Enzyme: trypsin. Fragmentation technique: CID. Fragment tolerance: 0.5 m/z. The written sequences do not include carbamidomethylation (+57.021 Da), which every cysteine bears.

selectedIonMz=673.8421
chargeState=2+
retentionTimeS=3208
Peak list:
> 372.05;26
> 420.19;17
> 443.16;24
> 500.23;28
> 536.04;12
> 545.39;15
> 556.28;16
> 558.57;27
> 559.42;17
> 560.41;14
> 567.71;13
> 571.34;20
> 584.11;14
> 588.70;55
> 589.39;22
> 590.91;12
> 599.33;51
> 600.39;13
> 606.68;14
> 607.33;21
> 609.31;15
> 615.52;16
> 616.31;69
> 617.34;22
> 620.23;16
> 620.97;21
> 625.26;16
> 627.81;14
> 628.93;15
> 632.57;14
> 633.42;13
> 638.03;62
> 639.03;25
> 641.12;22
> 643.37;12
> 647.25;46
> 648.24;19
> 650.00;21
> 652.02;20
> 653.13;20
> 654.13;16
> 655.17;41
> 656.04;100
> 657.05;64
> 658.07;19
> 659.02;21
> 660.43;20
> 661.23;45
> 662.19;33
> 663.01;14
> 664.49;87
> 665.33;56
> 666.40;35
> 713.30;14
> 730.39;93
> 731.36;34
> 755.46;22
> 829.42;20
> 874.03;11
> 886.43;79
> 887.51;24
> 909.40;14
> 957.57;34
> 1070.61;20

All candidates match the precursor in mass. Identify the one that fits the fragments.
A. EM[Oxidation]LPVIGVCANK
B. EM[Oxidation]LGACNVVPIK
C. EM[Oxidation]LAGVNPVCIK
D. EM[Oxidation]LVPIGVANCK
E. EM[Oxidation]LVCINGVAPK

C. b and y ions matched in the spectrum: 6 for A, 5 for B, 9 for C, 6 for D and 4 for E.

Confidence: 0.99
Interpreted peaks: y3 = 420.19, y5 = 616.31, y6 = 730.39, y7 = 829.42, y8 = 886.43, y9 = 957.57, y10 = 1070.61, y10++ = 536.04, y11++ = 609.31, b4-H2O = 443.16, b5-H2O = 500.23, b7-H2O = 713.30, b9-H2O = 909.40, b6-H2O or y5-NH3 = 599.33, precursor-H2O++ = 664.49, y8 isotope = 887.51